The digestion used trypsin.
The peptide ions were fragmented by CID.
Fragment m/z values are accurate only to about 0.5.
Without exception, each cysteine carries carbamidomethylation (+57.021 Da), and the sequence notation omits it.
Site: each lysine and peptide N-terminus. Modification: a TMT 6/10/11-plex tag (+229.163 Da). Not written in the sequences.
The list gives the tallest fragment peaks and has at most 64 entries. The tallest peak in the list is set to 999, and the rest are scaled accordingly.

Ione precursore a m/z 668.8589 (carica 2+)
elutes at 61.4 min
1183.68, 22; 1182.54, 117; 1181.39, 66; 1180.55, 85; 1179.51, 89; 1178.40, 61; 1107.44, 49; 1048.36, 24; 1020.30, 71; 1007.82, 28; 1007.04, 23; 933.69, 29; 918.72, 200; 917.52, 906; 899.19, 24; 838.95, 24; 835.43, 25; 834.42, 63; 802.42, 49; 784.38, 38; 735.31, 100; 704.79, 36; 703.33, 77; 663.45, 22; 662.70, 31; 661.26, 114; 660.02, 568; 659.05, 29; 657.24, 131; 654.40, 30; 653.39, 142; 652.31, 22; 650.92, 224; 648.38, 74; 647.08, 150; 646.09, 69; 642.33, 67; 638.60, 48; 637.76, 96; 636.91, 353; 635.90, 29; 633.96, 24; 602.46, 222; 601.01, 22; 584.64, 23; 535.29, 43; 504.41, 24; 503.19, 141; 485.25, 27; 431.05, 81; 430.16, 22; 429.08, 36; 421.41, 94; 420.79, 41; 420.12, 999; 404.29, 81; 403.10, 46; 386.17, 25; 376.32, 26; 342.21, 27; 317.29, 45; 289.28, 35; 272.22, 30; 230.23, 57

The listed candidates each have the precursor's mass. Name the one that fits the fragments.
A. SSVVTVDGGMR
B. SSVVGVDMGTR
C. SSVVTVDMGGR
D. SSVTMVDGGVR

The answer is C, SSVVTVDMGGR. In terms of matched b and y ions, the counts are 14 for A, 9 for B, 16 for C and 8 for D.

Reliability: 99%
Interpreted peaks: 317.29 b1+, 376.32 a2+, 386.17 b2-H2O+, 403.10 y4-NH3+, 404.29 b2+, 420.12 y4+, 485.25 b3-H2O+, 503.19 b3+, 535.29 y5+, 602.46 b4+, 660.02 precursor-H2O++, 703.33 b5+, 735.31 y7+, 784.38 b6-H2O+, 802.42 b6+, 834.42 y8+, 835.43 y8+ M+1, 917.52 b7+, 1048.36 b8+